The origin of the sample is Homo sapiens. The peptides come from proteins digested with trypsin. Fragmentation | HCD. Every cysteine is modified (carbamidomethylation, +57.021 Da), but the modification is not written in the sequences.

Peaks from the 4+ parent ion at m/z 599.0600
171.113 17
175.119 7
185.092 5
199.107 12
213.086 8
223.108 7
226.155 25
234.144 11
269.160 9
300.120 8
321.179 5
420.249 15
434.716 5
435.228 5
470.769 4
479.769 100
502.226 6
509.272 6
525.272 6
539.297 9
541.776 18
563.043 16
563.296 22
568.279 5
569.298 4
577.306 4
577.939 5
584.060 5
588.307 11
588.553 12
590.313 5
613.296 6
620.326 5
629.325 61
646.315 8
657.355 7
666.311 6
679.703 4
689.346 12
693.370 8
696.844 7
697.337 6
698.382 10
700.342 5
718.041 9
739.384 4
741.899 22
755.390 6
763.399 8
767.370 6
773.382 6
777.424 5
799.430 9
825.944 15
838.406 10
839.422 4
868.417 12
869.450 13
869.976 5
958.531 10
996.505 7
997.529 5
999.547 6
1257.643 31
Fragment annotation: 234.144: y2 | 321.179: y3 | 420.249: y4 | 689.346: y7 | 958.531: y9 | 479.769: y9(2+) | 1257.643: y12 | 629.325: y12(2+) | 693.370: y13(2+) | 741.899: y14(2+) | 777.424: y15(2+) | 825.944: y16(2+) | 869.450: y17(2+) | 679.703: y20(3+) | 718.041: y21(3+) | 563.043: y22(4+) | 620.326: b18(3+) | 470.769: y9-H2O(2+) | 185.092: int(SP) | 213.086: int(PD) | 226.155: int(PK) | 300.120: int(PSD) | 563.296: y22(4+) iso1
Top candidate: [Carbamyl]-TPDGNKSPAPKPSDLRPGDVSSK
Probability correct: 0.98
Formula: C100H165N31O37
Calculated mass: 2392.1983 Da
Precursor error: +5.3 ppm
Share of listed intensity explained: 58%
Taxon: Homo sapiens
Neutral mass: 2392.211 Da
Order taken from the database: G4-K6, P12-D14, L15-R16, P17-G18, S22-K23